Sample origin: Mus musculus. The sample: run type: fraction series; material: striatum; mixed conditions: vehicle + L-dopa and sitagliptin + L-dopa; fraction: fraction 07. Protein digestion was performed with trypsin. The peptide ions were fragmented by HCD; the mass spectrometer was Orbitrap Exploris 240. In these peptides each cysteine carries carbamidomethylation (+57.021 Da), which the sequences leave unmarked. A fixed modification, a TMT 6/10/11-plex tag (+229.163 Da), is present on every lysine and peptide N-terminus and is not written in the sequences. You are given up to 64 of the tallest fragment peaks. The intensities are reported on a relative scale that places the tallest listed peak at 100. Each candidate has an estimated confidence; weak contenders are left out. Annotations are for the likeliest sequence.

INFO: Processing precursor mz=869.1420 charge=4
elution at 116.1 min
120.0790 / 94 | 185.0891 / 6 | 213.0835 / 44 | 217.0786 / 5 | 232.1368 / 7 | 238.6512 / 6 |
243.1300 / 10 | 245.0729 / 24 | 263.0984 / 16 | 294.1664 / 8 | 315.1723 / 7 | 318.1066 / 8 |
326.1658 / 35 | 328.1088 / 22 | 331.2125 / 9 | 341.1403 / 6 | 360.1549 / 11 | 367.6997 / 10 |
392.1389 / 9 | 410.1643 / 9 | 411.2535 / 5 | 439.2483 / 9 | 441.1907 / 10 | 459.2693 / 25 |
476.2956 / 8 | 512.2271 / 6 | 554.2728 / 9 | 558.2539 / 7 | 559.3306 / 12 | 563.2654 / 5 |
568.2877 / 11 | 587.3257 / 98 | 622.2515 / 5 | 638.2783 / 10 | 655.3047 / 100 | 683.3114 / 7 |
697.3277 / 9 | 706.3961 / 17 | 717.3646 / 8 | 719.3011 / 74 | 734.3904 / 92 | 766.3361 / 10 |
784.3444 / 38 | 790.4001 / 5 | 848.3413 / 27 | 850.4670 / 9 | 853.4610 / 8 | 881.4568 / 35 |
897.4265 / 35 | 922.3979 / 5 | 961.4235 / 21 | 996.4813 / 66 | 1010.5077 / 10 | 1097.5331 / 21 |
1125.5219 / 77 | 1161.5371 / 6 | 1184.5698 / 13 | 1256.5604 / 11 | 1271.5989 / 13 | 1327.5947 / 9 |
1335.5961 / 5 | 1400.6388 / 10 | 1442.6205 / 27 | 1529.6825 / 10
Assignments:
m/z 232.1368: y2 +GR
m/z 622.2515: y5 +NEM[Oxidation]
m/z 719.3011: y6 +P
m/z 360.1549: y6²⁺
m/z 848.3413: y7 +E
m/z 961.4235: y8 +L
m/z 1161.5371: y10 +SL
m/z 1335.5961: y12 +SS
m/z 331.2125: b1 +T
m/z 459.2693: b2 +Q
m/z 587.3257: b3 +Q
m/z 734.3904: b4 +F
m/z 881.4568: b5 +F
m/z 996.4813: b6 +D
m/z 1125.5219: b7 +E
m/z 1256.5604: b8 +M
m/z 1327.5947: b9 +A
m/z 1442.6205: b10 +D
m/z 315.1723: y3-CH4SO
m/z 558.2539: y5-CH4SO
m/z 655.3047: y6-CH4SO
m/z 784.3444: y7-CH4SO
m/z 897.4265: y8-CH4SO
m/z 1010.5077: y9-CH4SO
m/z 1184.5698: y11-CH4SO
m/z 1271.5989: y12-CH4SO
m/z 1400.6388: y13-CH4SO
m/z 1529.6825: y14-CH4SO
m/z 717.3646: b4-NH3
m/z 559.3306: a3
m/z 706.3961: a4
m/z 853.4610: a5
m/z 1097.5331: a7
m/z 185.0891: int(DP-CO)
m/z 213.0835: int(DP)
m/z 217.0786: int(ES)
m/z 243.1300: int(LE)
m/z 245.0729: int(DE)
m/z 263.0984: int(FD)
m/z 318.1066: int(MAD)
m/z 326.1658: int(PDL)
m/z 328.1088: int(DPD)
m/z 341.1403: int(EPN)
m/z 392.1389: int(FDE)
m/z 410.1643: int(FFD)
m/z 439.2483: int(PDLL)
m/z 441.1907: int(DPDL)
m/z 568.2877: int(PDLLE)
m/z 697.3277: int(PDLLEE)
m/z 120.0790: immonium F
Call: TQQFFDEMADPDLLEESSSLLEPNEM[Oxidation]GR
Certainty: 99%
Modifications: oxidation on M26
Calculated mass: 3472.5853 Da
Explained intensity: 92%
Cleavages seen: 17 of 27